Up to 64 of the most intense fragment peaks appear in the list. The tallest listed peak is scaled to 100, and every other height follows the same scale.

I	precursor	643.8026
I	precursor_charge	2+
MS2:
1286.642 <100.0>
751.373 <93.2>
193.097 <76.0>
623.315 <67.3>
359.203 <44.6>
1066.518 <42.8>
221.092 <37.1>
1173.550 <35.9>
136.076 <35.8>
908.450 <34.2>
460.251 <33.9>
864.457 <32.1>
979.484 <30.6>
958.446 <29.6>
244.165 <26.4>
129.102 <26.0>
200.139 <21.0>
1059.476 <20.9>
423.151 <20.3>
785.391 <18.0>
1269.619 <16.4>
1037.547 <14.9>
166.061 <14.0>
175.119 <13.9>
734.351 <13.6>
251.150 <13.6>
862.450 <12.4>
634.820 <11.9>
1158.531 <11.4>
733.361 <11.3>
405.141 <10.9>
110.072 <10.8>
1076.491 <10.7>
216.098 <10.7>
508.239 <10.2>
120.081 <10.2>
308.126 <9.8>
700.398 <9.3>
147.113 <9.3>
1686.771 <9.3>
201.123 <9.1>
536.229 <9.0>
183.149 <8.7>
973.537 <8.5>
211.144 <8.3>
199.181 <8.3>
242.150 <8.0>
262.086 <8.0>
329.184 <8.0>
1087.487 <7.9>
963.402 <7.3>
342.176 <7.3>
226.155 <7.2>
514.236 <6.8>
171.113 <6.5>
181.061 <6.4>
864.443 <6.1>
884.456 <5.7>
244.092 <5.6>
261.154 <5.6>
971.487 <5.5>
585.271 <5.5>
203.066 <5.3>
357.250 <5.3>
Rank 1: GYSN(+0.98)IQYTPSR
P(correct): 0.99
Not ruled out: n/a
Modifications: deamidation on N4
Theoretical neutral mass: 1285.5939 Da
Bond coverage: 8 of 10
Neutral mass: 1285.591 Da
Marked peaks: imm(Y) at 136.076, y1 at 175.119, a2 at 193.097, int SN(+0.98) at 203.066, b2 at 221.092, int IQ at 242.150, b3 at 308.126, y3-17 at 342.176, y3 at 359.203, b4-18 at 405.141, b4 at 423.151, y4 at 460.251, y5 at 623.315, y6-18 at 733.361, y6-17 at 734.351, y6 at 751.373, y7 at 864.457, y8 at 979.484, y9 at 1066.518

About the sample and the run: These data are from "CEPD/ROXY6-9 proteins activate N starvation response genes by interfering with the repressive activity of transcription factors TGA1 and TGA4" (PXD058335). The sample comes from Arabidopsis thaliana. Experimental condition: strain: Col-0; material: root; treatment: biotin 150 µM, 1 h; extract: streptavidin pull-down of biotinylated proteins. The sample was digested using trypsin. Spectra from Q Exactive HF. The peak lists were processed by MaxQuant, which moves fragments of known charge to their 1+ m/z.